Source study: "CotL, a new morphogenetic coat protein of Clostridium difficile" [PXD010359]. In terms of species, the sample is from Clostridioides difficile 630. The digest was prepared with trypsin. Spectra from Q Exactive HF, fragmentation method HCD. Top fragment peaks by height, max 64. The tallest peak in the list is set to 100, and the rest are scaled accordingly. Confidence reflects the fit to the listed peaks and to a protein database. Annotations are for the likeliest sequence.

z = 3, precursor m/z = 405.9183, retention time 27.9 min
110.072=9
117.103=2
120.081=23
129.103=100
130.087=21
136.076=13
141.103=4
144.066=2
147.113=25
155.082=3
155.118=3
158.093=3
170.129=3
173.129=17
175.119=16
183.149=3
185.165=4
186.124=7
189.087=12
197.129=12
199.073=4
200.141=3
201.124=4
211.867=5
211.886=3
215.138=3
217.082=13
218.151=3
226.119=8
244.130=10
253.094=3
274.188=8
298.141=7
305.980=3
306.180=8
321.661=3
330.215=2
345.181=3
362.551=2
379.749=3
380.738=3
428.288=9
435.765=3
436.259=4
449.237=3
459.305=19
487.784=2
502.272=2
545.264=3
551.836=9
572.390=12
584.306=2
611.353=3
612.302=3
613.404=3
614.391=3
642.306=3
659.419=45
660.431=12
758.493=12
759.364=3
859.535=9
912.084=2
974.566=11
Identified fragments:
| m/z | ion |
|---|---|
| 175.119 | y1 +R |
| 274.188 | y2 +V |
| 459.305 | y3 +K(cam) |
| 572.390 | y4 +L |
| 659.419 | y5 +S |
| 330.215 | y5++ |
| 758.493 | y6 +V |
| 379.749 | y6++ |
| 859.535 | y7 +T |
| 974.566 | y8 +D |
| 487.784 | y8++ |
| 551.836 | y9++ +K |
| 158.093 | y1-NH3 |
| 345.181 | KDT internal |
Best match: IKDTVSLK(cam)VR
Chance of being right: 90%
Could also be: none
PTMs: carbamidomethylation on K8
Error: -1.3 ppm
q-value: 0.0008
Protein: Stage IV sporulation protein A (spoIVA, Q182W3)
Position in protein: 84-93
Neutral mass: 1214.733 Da